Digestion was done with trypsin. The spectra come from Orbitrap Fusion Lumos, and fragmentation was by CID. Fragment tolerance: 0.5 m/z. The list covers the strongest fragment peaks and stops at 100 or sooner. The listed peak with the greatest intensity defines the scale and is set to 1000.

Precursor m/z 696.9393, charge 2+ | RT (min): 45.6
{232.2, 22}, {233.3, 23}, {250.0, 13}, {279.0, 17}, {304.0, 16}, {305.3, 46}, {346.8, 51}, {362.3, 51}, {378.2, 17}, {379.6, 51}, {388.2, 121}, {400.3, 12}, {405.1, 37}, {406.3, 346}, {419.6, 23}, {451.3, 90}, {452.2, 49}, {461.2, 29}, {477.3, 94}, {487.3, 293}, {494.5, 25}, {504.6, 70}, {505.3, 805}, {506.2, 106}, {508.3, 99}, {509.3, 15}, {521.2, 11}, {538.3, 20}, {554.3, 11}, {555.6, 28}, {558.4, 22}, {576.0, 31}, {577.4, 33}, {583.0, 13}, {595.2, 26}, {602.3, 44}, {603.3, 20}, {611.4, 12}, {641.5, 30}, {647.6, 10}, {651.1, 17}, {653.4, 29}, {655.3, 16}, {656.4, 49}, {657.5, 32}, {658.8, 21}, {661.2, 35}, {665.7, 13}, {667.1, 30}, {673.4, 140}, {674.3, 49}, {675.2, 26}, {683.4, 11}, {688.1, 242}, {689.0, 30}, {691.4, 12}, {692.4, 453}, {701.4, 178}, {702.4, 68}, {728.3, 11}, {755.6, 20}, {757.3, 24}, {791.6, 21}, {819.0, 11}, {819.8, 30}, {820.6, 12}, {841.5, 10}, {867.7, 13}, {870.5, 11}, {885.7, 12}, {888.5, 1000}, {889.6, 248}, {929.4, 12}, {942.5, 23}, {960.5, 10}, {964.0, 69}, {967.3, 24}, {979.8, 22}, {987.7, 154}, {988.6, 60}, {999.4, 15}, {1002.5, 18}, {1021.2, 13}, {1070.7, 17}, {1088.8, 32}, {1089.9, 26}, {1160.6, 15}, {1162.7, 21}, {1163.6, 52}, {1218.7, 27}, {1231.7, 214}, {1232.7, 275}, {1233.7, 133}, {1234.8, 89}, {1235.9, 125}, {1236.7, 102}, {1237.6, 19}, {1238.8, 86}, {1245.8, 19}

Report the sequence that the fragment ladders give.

The precursor is at m/z 696.9393, its charge is 2+, and its neutral mass is 1391.864 Da.

Beginning at water plus a proton (19.018), read the y ions from the C-terminus:
y1 451.3: +432.3 = K(+304.21)
y2 508.3: +57.0 = G
y3 595.2: +86.9 = S
y4 692.4: +97.2 = P
y5 791.6: +99.2 = V
y6 888.5: +96.9 = P
y7 987.7: +99.2 = V
Mass difference, last y ion to MH+: 405.2 = T with the terminal +304.21

b ladder from the N-terminus, baseline proton = 1.007:
b1 406.3: +405.3 = T with the terminal +304.21
b2 505.3: +99.0 = V
b3 602.3: +97.0 = P
b4 701.4: +99.1 = V
b(n) 942.5: +241.1 = a mass that would fit L/I + Q
Last b ion to whole peptide (MH+, less water): 432.4 = K(+304.21)

The matching peptide is [+304.2071]-TVPVPSGK[+304.2071]; 1391.863 Da is its calculated mass.

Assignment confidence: high, 99%
Annotation: 346.8 y4++, 406.3 b1+, 451.3 y1+, 477.3 a2+, 487.3 b2-H2O+, 505.3 b2+, 506.2 b2+ isotope, 508.3 y2+, 509.3 y2+ isotope, 577.4 y3-H2O+, 595.2 y3+, 602.3 b3+, 603.3 b3+ isotope, 673.4 a4+, 688.1 prec-H2O++, 692.4 y4+, 701.4 b4+, 702.4 b4+ isotope, 791.6 y5+, 888.5 y6+, 889.6 y6+ isotope, 942.5 b7+, 987.7 y7+, 988.6 y7+ isotope